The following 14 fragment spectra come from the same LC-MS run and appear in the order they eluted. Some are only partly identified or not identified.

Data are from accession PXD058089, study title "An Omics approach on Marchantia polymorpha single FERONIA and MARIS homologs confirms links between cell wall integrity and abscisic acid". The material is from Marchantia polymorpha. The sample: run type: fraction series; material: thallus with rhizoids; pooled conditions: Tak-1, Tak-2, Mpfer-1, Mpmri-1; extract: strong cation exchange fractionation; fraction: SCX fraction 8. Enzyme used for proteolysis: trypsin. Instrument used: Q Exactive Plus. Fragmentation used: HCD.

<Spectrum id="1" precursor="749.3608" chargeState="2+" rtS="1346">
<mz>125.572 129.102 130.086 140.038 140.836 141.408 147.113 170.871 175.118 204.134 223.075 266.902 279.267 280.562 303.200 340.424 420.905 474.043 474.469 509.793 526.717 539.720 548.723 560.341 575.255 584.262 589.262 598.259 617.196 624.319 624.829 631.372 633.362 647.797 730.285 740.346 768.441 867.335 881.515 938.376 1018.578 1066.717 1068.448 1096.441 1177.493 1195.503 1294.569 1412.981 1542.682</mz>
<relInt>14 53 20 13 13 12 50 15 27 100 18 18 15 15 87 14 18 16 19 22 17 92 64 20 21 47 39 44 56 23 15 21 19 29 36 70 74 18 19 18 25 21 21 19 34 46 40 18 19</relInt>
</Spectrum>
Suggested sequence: M(+31.99)SGGDHIHAGTVVGK (confidence 0.75); else something else (confidence 0.25)
Peak assignments:
ion	m/z
y1-H2O	129.102
y1-NH3	130.086
y1	147.113
y2	204.134
a2	223.075
y3	303.200
y10 2+	509.793
b11-H2O 2+	539.720
b11 2+	548.723
y6	560.341
b12-H2O 2+	589.262
b12 2+	598.259
b6	617.196
y13 2+	624.319
y7	631.372
b13 2+	647.797
b7	730.285
precursor-H2O 2+	740.346
y8	768.441
b8	867.335
y9	881.515
b9	938.376
y10	1018.578
a11	1068.448
b11	1096.441
b12-H2O	1177.493
b12	1195.503
b13	1294.569

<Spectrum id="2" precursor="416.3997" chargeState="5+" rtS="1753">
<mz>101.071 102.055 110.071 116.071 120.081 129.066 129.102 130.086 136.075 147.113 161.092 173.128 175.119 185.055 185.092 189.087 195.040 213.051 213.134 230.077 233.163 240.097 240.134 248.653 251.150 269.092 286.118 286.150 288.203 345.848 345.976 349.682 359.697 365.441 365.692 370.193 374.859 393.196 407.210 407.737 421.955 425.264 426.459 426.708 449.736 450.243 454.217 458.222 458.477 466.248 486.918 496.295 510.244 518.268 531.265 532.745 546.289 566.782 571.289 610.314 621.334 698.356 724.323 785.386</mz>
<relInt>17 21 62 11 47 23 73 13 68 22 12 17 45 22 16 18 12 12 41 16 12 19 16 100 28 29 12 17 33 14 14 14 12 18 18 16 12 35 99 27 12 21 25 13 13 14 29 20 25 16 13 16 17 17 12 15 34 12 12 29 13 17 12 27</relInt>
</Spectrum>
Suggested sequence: DNQQDEKPSHLSSDAHLR at M+1 (confidence 0.98)
Modifications: none
Formula: C84H133N29O33
Matched intensity: 47%
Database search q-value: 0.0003
Peak assignments:
ion	m/z
imm(Q)	101.071
imm(E)	102.055
imm(H)	110.071
y1	175.119
int PS	185.092
b2-NH3	213.051
y3 2+	213.134
b2	230.077
y4 2+	248.653
int HL	251.150
y2	288.203
y9 3+	345.848
y6 2+	349.682
y10 3+	374.859
y7 2+	393.196
y11 3+	407.210
y3	425.264
y8 2+	449.736
int KPSH	450.243
y4	496.295
y9 2+	518.268
y14 3+	531.265
y11 2+	610.314
y6	698.356
y7	785.386

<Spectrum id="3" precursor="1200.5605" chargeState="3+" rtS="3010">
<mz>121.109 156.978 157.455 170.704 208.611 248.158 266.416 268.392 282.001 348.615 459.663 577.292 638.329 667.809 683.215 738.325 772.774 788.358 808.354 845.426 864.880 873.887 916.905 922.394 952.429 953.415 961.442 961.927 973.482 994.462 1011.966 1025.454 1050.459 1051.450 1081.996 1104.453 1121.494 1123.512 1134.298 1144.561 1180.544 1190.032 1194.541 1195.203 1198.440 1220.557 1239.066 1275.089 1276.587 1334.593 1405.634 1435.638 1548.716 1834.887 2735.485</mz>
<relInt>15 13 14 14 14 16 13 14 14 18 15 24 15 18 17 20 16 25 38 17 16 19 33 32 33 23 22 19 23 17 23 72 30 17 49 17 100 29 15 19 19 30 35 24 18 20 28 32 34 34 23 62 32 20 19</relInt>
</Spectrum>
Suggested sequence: TIQHEHVQSTDGAGNSTSAQITNVAQNAC(+57.02)SNQTK at M+2 (confidence 0.90)
Modifications: carbamidomethylation on C29
Formula: C143H233N49O58S
Matched intensity: 64%
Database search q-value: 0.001
Protein match: tryptophan--tRNA ligase (AXG93_4456s1010, A0A176VQQ9)
Peak assignments:
ion	m/z
y2	248.158
y5	577.292
y12 2+	667.809
b15 2+	788.358
y7	808.354
b7	845.426
b17-NH3 2+	873.887
b18-H2O 2+	916.905
y8	922.394
b19-H2O 2+	952.429
b19 2+	961.442
b8	973.482
y19 2+	1011.966
b20 2+	1025.454
y9	1050.459
b21 2+	1081.996
y10-NH3	1104.453
y10	1121.494
b22-H2O 2+	1123.512
b10-NH3	1144.561
b23-H2O 2+	1180.544
y11	1220.557
b24 2+	1239.066
b11	1276.587
y12	1334.593
y13	1435.638
y14	1548.716
y17	1834.887

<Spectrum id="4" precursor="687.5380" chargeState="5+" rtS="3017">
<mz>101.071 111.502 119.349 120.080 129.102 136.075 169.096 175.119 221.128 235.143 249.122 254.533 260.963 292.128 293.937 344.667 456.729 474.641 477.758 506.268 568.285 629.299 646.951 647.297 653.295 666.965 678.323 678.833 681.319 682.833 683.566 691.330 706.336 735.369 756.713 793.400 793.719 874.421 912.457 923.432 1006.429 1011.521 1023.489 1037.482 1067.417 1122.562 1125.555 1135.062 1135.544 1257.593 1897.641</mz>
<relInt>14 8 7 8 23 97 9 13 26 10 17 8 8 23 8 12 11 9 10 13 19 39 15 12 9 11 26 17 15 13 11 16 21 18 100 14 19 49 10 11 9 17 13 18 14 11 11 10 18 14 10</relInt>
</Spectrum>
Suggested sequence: KSSQSSTPAYQPVTM(+15.99)RPVDVPEETDEGPQKK at M+1 (confidence 0.85); else something else (confidence 0.15)
Modifications: oxidation on M15
Formula: C145H234N40O54S
Matched intensity: 52%
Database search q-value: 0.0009
Peak assignments:
ion	m/z
imm(Q)	101.071
y1-H2O	129.102
imm(Y)	136.075
int PA	169.096
int YQ	292.128
b7-H2O 2+	344.667
y11 2+	629.299
y12 2+	678.833
y18 3+	691.330
b7	706.336
y20 3+	756.713
b9	874.421
y16 2+	912.457
b17-NH3 2+	923.432
b10	1037.482
y20-H2O 2+	1125.555
y11	1257.593

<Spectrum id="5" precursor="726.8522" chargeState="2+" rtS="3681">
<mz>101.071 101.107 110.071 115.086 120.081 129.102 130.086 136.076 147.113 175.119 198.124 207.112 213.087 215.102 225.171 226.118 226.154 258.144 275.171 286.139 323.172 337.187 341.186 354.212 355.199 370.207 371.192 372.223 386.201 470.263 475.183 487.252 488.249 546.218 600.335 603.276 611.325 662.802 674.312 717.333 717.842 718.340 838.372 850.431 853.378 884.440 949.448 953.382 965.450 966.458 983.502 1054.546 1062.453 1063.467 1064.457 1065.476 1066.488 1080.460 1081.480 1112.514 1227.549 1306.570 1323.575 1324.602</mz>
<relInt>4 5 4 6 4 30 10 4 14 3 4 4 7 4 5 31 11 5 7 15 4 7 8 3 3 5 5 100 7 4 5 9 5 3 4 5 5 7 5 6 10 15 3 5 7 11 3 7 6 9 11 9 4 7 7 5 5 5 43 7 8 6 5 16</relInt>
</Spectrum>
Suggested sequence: not identified

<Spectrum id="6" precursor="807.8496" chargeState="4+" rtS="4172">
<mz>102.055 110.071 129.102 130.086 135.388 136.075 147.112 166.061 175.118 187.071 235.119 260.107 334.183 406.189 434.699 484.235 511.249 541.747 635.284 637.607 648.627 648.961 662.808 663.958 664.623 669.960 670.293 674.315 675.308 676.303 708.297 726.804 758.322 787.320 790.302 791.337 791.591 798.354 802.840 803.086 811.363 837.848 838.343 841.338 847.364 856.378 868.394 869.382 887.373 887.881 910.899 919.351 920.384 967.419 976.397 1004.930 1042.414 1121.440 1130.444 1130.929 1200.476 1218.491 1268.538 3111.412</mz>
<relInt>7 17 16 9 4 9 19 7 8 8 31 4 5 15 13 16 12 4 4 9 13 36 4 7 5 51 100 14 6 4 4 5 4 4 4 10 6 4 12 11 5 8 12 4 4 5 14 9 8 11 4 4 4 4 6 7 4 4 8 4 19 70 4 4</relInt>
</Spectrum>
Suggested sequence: EGLEEEMERDPHVC(+57.02)VM(+15.99)GEDVGHYGGSYK at M+3 (confidence 0.98)
Modifications: carbamidomethylation on C14 and oxidation on M16
Formula: C134H201N37O50S3
Matched intensity: 72%
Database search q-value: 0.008
Protein match: pyruvate dehydrogenase (acetyl-transferring) (AXG93_1112s1030, A0A176WAH0)
Peak assignments:
ion	m/z
a1	102.055
imm(H)	110.071
y1-H2O	129.102
y1-NH3	130.086
imm(Y)	136.075
y1	147.112
b2	187.071
int PH	235.119
int VC(+57.02)	260.107
y7 2+	406.189
y8 2+	434.699
y9 2+	484.235
y5	511.249
y10 2+	541.747
y17 3+	637.607
y18 3+	669.960
y18 3+ 13C	670.293
y6	674.315
y13 2+	708.297
b12 2+	726.804
precursor-NH3 4+	802.840
precursor-NH3 4+ 13C	803.086
y7	811.363
y15 2+	837.848
y15 2+ 13C	838.343
y8	868.394
y16 2+	887.373
y16 2+ 13C	887.881
b19-NH3 2+	1121.440
b10-H2O	1200.476
b10	1218.491
y12	1268.538

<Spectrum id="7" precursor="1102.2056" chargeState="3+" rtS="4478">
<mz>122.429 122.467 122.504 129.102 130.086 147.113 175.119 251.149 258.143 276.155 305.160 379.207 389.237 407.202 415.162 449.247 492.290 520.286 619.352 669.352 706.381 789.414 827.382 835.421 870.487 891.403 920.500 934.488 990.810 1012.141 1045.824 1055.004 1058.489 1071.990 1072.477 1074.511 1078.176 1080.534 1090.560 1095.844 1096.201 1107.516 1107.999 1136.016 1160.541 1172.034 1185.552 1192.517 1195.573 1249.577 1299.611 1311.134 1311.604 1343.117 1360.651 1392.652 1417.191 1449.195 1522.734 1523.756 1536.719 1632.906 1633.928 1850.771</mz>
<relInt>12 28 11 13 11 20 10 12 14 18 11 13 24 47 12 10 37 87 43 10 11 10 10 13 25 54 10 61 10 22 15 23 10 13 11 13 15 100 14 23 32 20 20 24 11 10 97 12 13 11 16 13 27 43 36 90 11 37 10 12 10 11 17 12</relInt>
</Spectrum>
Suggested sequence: APTHIVSTIC(+57.02)DDRGEEPTYAGVPM(+15.99)STIIEK at M+1 (confidence 0.95)
Modifications: carbamidomethylation on C10 and oxidation on M24
Formula: C141H227N37O50S2
Matched intensity: 75%
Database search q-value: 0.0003
Peak assignments:
ion	m/z
y1-H2O	129.102
y1-NH3	130.086
y1	147.113
int HI	251.149
y2-H2O	258.143
y2	276.155
a4	379.207
y3	389.237
b4	407.202
int PTHI	449.247
a5	492.290
b5	520.286
b6	619.352
b7	706.381
b8-H2O	789.414
y8-CH4SO	870.487
b16 2+	891.403
y8	934.488
y19 2+	1055.004
b19 2+	1071.990
b10	1080.534
y10	1090.560
precursor-H2O 3+	1095.844
precursor-NH3 3+	1096.201
b20 2+	1107.516
b21 2+	1136.016
y21-CH4SO 2+	1160.541
b22 2+	1185.552
y21 2+	1192.517
b11	1195.573
y23 2+	1299.611
y24 2+	1343.117
y25-CH4SO 2+	1360.651
y25 2+	1392.652
y26-CH4SO 2+	1417.191
y26 2+	1449.195

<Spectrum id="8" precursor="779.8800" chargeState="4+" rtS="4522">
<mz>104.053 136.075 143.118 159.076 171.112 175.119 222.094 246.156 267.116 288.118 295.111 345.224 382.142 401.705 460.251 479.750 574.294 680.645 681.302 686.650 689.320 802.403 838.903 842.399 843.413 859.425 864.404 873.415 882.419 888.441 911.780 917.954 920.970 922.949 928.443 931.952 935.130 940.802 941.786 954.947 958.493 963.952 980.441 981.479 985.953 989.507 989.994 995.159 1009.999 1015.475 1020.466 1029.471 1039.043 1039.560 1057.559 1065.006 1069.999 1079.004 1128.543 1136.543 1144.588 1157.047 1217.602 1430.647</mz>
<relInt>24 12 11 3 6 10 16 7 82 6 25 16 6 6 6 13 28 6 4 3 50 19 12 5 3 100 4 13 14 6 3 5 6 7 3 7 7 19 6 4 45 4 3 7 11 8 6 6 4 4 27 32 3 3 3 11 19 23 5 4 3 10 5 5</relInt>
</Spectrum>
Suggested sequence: MYSAEVNDQVHRPSIQDSVVGLDNDVAR at M+2 (confidence 0.99)
Modifications: none
Formula: C130H208N40O47S
Matched intensity: 82%
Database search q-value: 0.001
Protein match: EF-hand domain-containing protein (AXG93_1847s1380, A0A176VIC0)
Peak assignments:
ion	m/z
imm(M)	104.053
imm(Y)	136.075
int GL-CO	143.118
int SA	159.076
int GL	171.112
y1	175.119
y2	246.156
a2	267.116
int SAE	288.118
b2	295.111
y3	345.224
b3	382.142
y7 2+	401.705
y4	460.251
y9 2+	479.750
y5	574.294
b18 3+	686.650
y6	689.320
y7	802.403
y8-NH3	842.399
y8	859.425
b15 2+	864.404
y25 3+	911.780
y17 2+	920.970
b16 2+	928.443
y26 3+	940.802
y9	958.493
b17 2+	985.953
y18 2+	989.507
y27 3+	995.159
b18-H2O 2+	1020.466
b18 2+	1029.471
y19 2+	1039.043
y10-H2O	1039.560
y10	1057.559
b19-H2O 2+	1069.999
b19 2+	1079.004
b20 2+	1128.543
y11	1144.588
b21 2+	1157.047
y22 2+	1217.602
b12	1430.647

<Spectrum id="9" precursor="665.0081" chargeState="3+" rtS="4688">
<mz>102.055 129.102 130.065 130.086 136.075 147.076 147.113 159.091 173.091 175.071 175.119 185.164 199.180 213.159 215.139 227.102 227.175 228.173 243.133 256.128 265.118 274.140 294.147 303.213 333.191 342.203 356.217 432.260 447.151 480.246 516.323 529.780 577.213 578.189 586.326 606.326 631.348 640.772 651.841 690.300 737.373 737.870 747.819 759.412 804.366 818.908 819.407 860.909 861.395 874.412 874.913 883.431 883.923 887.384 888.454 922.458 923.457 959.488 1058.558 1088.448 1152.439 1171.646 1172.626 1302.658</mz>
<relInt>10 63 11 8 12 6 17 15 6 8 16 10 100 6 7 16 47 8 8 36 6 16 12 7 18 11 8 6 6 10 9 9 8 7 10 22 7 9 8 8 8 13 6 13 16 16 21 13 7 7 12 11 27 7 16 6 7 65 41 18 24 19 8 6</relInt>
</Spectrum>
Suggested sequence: LLEYGN(+0.98)MLVAEQDNVKR (confidence 0.90); else LLEYGNMLVAEQDNVKR at M+1 (confidence 0.05)
The 1 Da shift has two readings: isotope or deamidation.
Modifications: deamidation on N6
Formula: C86H141N23O29S
Matched intensity: 54%
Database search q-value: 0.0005
Peak assignments under the best match:
ion	m/z
imm(E)	102.055
imm(Y)	136.075
y1	175.119
int LV-CO	185.164
a2	199.180
int LV	213.159
int LE-CO	215.139
b2	227.175
int LE	243.133
y2	303.213
b3	356.217
y8 2+	480.246
y4	516.323
y9 2+	529.780
y10 2+	586.326
y5	631.348
y11 2+	651.841
y13 2+	737.870
y6	759.412
b7-H2O	804.366
y14 2+	819.407
y15-H2O 2+	874.913
y15 2+	883.923
y7	888.454
y8	959.488
y9	1058.558
y10	1171.646
y11	1302.658

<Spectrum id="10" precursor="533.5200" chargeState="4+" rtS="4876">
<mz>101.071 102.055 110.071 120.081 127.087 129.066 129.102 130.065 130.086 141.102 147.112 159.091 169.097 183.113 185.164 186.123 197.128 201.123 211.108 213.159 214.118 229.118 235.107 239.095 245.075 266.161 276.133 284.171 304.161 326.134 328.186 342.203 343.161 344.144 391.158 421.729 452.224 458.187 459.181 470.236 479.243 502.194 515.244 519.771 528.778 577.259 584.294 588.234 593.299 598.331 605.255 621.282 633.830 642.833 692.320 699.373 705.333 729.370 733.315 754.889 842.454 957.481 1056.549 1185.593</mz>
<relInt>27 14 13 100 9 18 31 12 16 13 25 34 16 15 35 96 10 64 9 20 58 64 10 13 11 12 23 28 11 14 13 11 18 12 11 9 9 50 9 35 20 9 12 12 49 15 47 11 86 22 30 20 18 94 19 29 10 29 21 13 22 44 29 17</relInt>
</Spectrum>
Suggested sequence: NVEDFQIVEVDLMKGEHK at M+1 (confidence 0.99)
Modifications: none
Formula: C93H148N24O31S
Matched intensity: 86%
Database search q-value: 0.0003
Protein match: glutathione transferase (AXG93_2035s1010, A0A176VP78)
Peak assignments:
ion	m/z
imm(Q)	101.071
imm(E)	102.055
imm(H)	110.071
imm(F)	120.081
y1-H2O	129.102
y1-NH3	130.086
y1	147.112
int IV-CO	185.164
a2	186.123
int VE-CO	201.123
int VE-H2O	211.108
int IV	213.159
b2	214.118
int VE	229.118
int ED	245.075
y2-H2O	266.161
int FQ	276.133
y2	284.171
b3-NH3	326.134
int VEV	328.186
int IVE	342.203
b3	343.161
int VED	344.144
int DFQ	391.158
y7 2+	421.729
y4-H2O	452.224
b4	458.187
y4	470.236
y8 2+	479.243
y9-H2O 2+	519.771
y9 2+	528.778
a5	577.259
y10-H2O 2+	584.294
b5-NH3	588.234
y10 2+	593.299
y5	598.331
b5	605.255
y11-H2O 2+	633.830
y11 2+	642.833
y12 2+	699.373
y6	729.370
b6	733.315
y13-NH3 2+	754.889
y7	842.454
y8	957.481
y9	1056.549
y10	1185.593

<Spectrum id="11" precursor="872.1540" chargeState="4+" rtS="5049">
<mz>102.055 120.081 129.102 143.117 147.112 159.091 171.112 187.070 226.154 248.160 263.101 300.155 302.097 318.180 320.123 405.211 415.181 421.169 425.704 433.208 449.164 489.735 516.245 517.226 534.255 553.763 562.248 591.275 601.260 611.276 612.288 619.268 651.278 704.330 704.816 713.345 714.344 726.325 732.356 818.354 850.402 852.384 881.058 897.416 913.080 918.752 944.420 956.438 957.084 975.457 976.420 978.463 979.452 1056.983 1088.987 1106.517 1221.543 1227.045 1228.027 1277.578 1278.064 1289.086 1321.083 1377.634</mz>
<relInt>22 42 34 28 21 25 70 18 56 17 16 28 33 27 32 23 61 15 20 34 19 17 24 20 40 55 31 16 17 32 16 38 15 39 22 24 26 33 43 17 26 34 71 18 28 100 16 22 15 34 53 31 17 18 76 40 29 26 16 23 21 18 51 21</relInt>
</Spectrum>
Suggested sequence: LGEDFGIISTFEPKPM(+15.99)QGDWN(+0.98)GAGAHTNYSTK (confidence 0.70); else LGEDFGIISTFEPKPMQGDW(+15.99)N(+0.98)GAGAHTNYSTK (confidence 0.25)
Positional isomers that this scan does not fully resolve.
Peak assignments under the best match:
ion	m/z
imm(E)	102.055
imm(F)	120.081
y1-H2O	129.102
a2	143.117
y1	147.112
imm(W)	159.091
b2	171.112
int GE	187.070
int PK	226.154
y2	248.160
int DF	263.101
b3	300.155
int GED	302.097
int FGI	318.180
int DFG	320.123
b4	415.181
y7 2+	425.704
int DFGI	433.208
int GEDF	449.164
y9 2+	489.735
y10-H2O 2+	516.245
a5	534.255
y11 2+	553.763
b5	562.248
a6	591.275
b6-H2O	601.260
y12 2+	611.276
b6	619.268
y18 3+	651.278
y6	713.345
b7-H2O	714.344
y20 3+	726.325
b7	732.356
y22 3+	818.354
y7	850.402
y24 3+	881.058
y25 3+	918.752
y18-CH4SO 2+	944.420
y26 3+	956.438
y27 3+	975.457
y18 2+	976.420
y9	978.463
y20-CH4SO 2+	1056.983
y20 2+	1088.987
y11	1106.517
y12	1221.543
y22 2+	1227.045
y23 2+	1277.578
y24-CH4SO 2+	1289.086
y24 2+	1321.083
y25 2+	1377.634

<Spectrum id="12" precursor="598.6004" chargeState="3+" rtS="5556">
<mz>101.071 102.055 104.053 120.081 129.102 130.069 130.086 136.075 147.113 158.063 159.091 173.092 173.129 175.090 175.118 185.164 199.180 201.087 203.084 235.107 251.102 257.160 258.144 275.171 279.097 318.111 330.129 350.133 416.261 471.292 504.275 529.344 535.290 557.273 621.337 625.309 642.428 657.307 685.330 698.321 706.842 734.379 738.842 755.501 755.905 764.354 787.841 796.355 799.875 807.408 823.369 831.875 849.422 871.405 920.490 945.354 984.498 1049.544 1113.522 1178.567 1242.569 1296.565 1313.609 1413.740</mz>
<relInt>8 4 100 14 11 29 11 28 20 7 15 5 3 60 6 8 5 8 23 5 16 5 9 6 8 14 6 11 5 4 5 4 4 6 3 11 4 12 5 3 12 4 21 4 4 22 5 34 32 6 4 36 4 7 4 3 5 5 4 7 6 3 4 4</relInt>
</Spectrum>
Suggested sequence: MADYAEELWQM(+15.99)LQK + a sodium ion in place of a proton (+21.982 Da) (site open) (confidence 0.90)
Protein match: Ferredoxin--NADP reductase, chloroplastic (AXG93_3612s1120, A0A176WBD1)
Peak assignments:
ion	m/z
imm(Q)	101.071
imm(E)	102.055
imm(M)	104.053
y1-H2O	129.102
y1-NH3	130.086
imm(Y)	136.075
y1	147.113
imm(W)	159.091
int AE-CO	173.092
a2	175.090
int AE	201.087
b2	203.084
int YA	235.107
int DY-CO	251.102
y2-H2O	257.160
y2-NH3	258.144
y2	275.171
int DY	279.097
b3	318.111
int ADY	350.133
y4-CH4SO	471.292
y4	535.290
y8 2+	557.273
y10-CH4SO 2+	625.309
y10 2+	657.307
y11-CH4SO 2+	706.842
y11 2+	738.842
y12-CH4SO 2+	764.354
y12-NH3 2+	787.841
y12 2+	796.355
y13-CH4SO 2+	799.875
y13-NH3 2+	823.369
y13 2+	831.875
y6	849.422
b8	945.354
y8	1113.522
y9	1242.569
y10	1313.609

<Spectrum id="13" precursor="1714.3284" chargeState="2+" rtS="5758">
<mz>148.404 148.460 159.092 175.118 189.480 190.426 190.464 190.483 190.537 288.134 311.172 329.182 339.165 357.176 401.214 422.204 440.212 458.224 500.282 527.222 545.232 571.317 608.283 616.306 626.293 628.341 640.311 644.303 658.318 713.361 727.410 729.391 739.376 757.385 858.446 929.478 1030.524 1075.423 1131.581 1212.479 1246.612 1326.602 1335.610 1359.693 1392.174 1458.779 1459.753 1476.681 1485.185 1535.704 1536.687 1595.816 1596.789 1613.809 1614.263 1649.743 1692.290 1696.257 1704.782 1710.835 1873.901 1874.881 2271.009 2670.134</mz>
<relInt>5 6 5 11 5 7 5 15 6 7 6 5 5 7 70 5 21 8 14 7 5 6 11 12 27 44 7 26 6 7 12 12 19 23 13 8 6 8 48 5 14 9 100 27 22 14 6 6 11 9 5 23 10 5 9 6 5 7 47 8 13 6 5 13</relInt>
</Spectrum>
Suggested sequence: EAGVTWIPSNTFSYYDHVLDTTAMVGAVPER at M+1 (confidence 0.99)
Modifications: none
Formula: C154H228N38O49S
Matched intensity: 79%
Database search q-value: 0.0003
Peak assignments:
ion	m/z
imm(W)	159.092
y1	175.118
int TW	288.134
a4	329.182
b4-H2O	339.165
b4	357.176
y3	401.214
b5-H2O	440.212
b5	458.224
y4	500.282
y5	571.317
a6	616.306
b6-H2O	626.293
y6	628.341
b6	644.303
y7	727.410
a7	729.391
b7-H2O	739.376
b7	757.385
y8	858.446
y9	929.478
y10	1030.524
y11	1131.581
y12	1246.612
y24-H2O 2+	1326.602
y24 2+	1335.610
y13	1359.693
y25 2+	1392.174
y14	1458.779
y26-NH3 2+	1476.681
y26 2+	1485.185
y27 2+	1535.704
b14-NH3	1536.687
y15	1595.816
precursor-H2O 2+	1704.782
y16	1710.835
y17	1873.901

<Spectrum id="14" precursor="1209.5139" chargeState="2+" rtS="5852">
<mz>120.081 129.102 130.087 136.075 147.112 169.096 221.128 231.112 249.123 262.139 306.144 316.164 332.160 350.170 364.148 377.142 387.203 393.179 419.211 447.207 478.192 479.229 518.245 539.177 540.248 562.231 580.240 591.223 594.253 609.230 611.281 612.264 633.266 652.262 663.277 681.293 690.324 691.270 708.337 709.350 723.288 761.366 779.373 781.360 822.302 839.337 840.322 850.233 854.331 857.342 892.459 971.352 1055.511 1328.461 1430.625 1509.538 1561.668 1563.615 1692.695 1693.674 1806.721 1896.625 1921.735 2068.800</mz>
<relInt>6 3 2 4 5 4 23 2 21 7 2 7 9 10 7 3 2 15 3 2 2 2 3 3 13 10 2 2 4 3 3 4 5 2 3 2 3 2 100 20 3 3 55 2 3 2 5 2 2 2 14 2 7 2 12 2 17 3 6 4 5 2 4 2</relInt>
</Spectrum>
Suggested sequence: TFTFDNMMN(-17.03)DYYIAPAFMDK (confidence 0.70); else something else (confidence 0.30)
Peak assignments:
ion	m/z
imm(F)	120.081
y1-H2O	129.102
y1-NH3	130.087
imm(Y)	136.075
y1	147.112
int AP	169.096
a2	221.128
b2-H2O	231.112
b2	249.123
y2	262.139
int PAF	316.164
b3-H2O	332.160
b3	350.170
int TFD	364.148
int FDN	377.142
int APAF	387.203
y3	393.179
int PAFM	447.207
int TFDN	478.192
b4-H2O	479.229
int N(-17.03)DYY	539.177
y4	540.248
int PAFMD	562.231
b5-H2O	594.253
y5	611.281
b5	612.264
y6-H2O	690.324
y6	708.337
y7-H2O	761.366
y7	779.373
b7-H2O	839.337
b7-NH3	840.322
b7	857.342
y8	892.459
b8-NH3	971.352
y9	1055.511
y12	1430.625
b12-NH3	1509.538
y13	1561.668
y14	1692.695